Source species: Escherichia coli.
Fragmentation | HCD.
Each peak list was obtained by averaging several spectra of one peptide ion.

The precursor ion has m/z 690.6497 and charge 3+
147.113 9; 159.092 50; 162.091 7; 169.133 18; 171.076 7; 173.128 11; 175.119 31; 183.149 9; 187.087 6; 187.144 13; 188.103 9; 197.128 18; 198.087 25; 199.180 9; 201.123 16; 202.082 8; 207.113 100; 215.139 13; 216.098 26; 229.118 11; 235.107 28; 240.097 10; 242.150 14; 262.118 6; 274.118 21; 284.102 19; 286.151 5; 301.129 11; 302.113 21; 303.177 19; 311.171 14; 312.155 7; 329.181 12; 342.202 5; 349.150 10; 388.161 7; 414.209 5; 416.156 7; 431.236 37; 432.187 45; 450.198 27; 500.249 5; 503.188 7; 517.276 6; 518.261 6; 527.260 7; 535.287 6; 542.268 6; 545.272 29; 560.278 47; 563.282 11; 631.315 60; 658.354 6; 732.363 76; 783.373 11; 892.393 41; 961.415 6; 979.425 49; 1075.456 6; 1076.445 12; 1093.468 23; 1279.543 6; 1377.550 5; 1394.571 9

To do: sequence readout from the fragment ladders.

Neutral precursor mass: 2068.927 Da, from m/z 690.6497 at charge 3+.

y ladder from the C-terminus, baseline water + proton = 19.018:
y1 175.119: +156.101 = R
y2 303.177: +128.058 = Q
y3 431.236: +128.059 = Q
y4 560.278: +129.042 = E
y5 631.315: +71.037 = A
y6 732.363: +101.048 = T
y? 892.393: +160.030 = a gap (could be C + G, in either order)
y? 979.425: +87.032 = S
y? 1093.468: +114.043 = N
y? 1279.543: +186.075 = W
y? 1394.571: +115.028 = D
Subtract the last y ion from the whole peptide (MH+): 675.36 = an open gap

The b-ion series, read from the N-terminus, with a start of 1.007 (one proton):
b2 235.107: +234.100 = a gap (could be A + Y, or F + S, or H + P, in either order)
b3 349.150: +114.043 = N
b4 450.198: +101.048 = T
b5 563.282: +113.084 = L/I

The complement of y 1394.571 lies 113.09 from b 563.282: L/I

These singly charged ions give only part of the sequence: [234.100]NTLLDWNS[160.030]TAEQQR. L = Leu or Ile.

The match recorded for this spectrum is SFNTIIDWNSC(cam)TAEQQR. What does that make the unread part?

The gap of 234.100 is SF, calculated 234.100.
The gap of 160.030 is C(cam), calculated 160.031.
Total: 2068.927 Da calculated, 2068.927 Da from the precursor.

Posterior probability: 99%
Fragment annotation: imm(W) 159.092, y1 175.119, internal TI-CO 187.144, internal NT-CO 188.103, internal TI-H2O 197.128, internal NT-H2O 198.087, internal ID-CO 201.123, internal NS 202.082, a2 207.113, internal TI 215.139, internal NT 216.098, internal ID 229.118, b2 235.107, internal FN 262.118, internal DW-CO 274.118, y2-NH3 286.151, internal WN 301.129, internal DW 302.113, y2 303.177, internal NTI-H2O 311.171, internal NTI 329.181, internal IID 342.202, b3 349.150, internal WNS 388.161, y3-NH3 414.209, internal DWN 416.156, y3 431.236, b4-H2O 432.187, b4 450.198, internal DWNS 503.188, a5 535.287, y4-H2O 542.268, b5-H2O 545.272, y4 560.278, b5 563.282, y5 631.315, b6-H2O 658.354, y6 732.363, y7 892.393, y8-H2O 961.415, y8 979.425, y9-H2O 1075.456, y9-NH3 1076.445, y9 1093.468, y10 1279.543, y11-NH3 1377.550, y11 1394.571